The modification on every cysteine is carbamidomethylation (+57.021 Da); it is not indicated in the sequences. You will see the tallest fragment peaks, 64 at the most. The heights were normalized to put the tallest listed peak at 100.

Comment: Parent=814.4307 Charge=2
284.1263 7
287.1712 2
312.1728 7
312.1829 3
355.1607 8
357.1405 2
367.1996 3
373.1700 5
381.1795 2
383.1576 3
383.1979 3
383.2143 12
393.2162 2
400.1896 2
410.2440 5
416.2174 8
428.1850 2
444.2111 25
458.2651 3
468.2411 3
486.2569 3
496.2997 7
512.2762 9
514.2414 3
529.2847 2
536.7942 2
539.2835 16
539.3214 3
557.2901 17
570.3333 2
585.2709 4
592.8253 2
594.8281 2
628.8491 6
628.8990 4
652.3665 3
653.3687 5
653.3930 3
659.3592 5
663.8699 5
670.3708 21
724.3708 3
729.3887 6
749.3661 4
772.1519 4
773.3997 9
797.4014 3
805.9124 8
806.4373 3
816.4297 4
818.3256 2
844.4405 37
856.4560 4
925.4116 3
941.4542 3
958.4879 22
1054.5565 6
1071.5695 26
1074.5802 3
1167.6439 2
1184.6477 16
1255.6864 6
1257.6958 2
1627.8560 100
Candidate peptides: {"ATEAAILNANYIAHR": "99%"}
PTMs: none; Precursor error: -0.6 ppm; Share of listed intensity explained: 73%; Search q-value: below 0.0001; Protein's organism: Brucella abortus; Observed mass: 1626.847 Da
Peak labels:
1627.8560 → prec
844.4405 → y7
1071.5695 → y9
444.2111 → b5
958.4879 → y8
670.3708 → b7
557.2901 → b6
1184.6477 → y10
539.2835 → b6-H2O
383.2143 → y3
773.3997 → y6
805.9124 → prec-NH3++
355.1607 → b4-H2O
284.1263 → b3-H2O
496.2997 → y4
1054.5565 → y9-NH3
1255.6864 → y11
659.3592 → y5
373.1700 → b4
663.8699 → y12++
652.3665 → b7-H2O
941.4542 → y8-NH3
312.1829 → y2
1167.6439 → y10-NH3
592.8253 → y10++

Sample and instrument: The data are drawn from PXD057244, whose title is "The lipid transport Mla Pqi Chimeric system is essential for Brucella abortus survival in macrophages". Species of origin: Brucella abortus. Cells lysed with DDM buffer and sonicated; avidin blocking; MpcA-StrepTag affinity purification on MagStrep XT beads; FASP tryptic digestion; LC-MS/MS on a timsTOF Pro. Conditions of this sample: material: cell lysate; extract: Strep-tag affinity pull-down of MpcA (MagStrep XT beads). Protein cleavage by trypsin. Spectra from timsTOF Pro.